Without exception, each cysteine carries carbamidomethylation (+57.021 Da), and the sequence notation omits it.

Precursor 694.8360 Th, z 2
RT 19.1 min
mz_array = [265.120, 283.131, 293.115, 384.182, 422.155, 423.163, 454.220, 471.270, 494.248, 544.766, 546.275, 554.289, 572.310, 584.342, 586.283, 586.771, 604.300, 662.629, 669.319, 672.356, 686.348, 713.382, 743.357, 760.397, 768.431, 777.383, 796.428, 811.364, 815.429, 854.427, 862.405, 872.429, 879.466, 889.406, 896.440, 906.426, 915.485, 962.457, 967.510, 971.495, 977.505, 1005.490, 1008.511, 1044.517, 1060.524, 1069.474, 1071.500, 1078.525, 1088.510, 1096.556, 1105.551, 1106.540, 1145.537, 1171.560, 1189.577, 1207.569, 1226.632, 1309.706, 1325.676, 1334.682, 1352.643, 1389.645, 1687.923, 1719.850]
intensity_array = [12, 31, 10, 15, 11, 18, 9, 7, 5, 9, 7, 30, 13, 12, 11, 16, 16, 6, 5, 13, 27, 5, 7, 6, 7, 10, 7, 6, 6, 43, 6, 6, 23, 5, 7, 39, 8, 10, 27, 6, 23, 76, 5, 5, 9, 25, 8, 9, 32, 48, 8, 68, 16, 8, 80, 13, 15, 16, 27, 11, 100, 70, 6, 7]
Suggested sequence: YEEIKNEVTTY (prob. 99%)
Molecular formula: C62H93N13O23
Monoisotopic mass: 1387.6507 Da
Mass error: +4.8 ppm
Explained intensity: 47%
Backbone bonds with an ion: 8 of 10
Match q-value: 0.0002
Neutral mass: 1387.657 Da
Cleavage: one end was not made by the enzyme
Annotated peaks:
283.13 → y2
384.18 → y3
854.43 → y7
967.51 → y8
1096.56 → y9
293.12 → b2
422.16 → b3
777.38 → b6
906.43 → b7
1005.49 → b8
1106.54 → b9
1207.57 → b10
604.30 → b10++
1078.53 → y9-H2O
889.41 → b7-NH3
494.25 → b8-H2O++
1088.51 → b9-H2O
544.77 → b9-H2O++
1189.58 → b10-H2O
265.12 → a2

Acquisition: Sample: Phytophthora nicotianae. Recorded for this sample: material: zoospore flagella membrane fraction; time: zoospore stage; medium: V8 liquid medium, then 2% water agar for 7 days, zoospores released in water; extract: membrane-enriched (Mem-PER), SDS-PAGE gel band in-gel tryptic digest. Proteins were cut into peptides with trypsin. Instrument for these spectra: timsTOF Pro.